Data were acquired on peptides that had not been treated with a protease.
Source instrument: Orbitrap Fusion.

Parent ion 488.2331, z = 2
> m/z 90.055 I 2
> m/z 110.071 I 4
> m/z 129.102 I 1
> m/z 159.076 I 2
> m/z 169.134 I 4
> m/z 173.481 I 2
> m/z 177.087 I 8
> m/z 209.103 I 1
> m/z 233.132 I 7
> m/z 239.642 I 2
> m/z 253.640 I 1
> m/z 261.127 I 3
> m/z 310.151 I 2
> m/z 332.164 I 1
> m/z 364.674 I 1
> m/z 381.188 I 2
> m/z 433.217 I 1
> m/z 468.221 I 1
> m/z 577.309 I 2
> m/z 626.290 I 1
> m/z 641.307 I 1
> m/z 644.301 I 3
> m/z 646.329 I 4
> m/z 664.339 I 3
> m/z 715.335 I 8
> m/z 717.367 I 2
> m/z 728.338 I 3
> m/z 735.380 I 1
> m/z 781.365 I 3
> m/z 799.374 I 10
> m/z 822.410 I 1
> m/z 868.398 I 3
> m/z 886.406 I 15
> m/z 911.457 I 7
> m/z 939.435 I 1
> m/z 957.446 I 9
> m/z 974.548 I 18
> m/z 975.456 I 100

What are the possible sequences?
M[Oxidation]LATHASASA (99%)

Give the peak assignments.
90.055: y1
110.071: imm(H)
159.076: y2-18
177.087: y2
233.132: a2
261.127: b2
310.151: int. ATH
332.164: b3
364.674: b7(2+)
381.188: int. ATHA
433.217: b4
577.309: b6-64
626.290: y7-18
641.307: b6
644.301: y7
664.339: b7-64
715.335: y8
728.338: b7
735.380: b8-64
781.365: b8-18
799.374: b8
822.410: b9-64
868.398: b9-18
886.406: b9
975.456: precursor

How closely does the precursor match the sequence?
Theoretical m/z = 488.2318, thus error = +2.6 ppm.

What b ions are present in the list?
b2, b3, b4, b6, b7, b8 and b9.

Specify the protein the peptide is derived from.
Forkhead box protein K2 (FOXK2, Q01167), residues 603 to 612.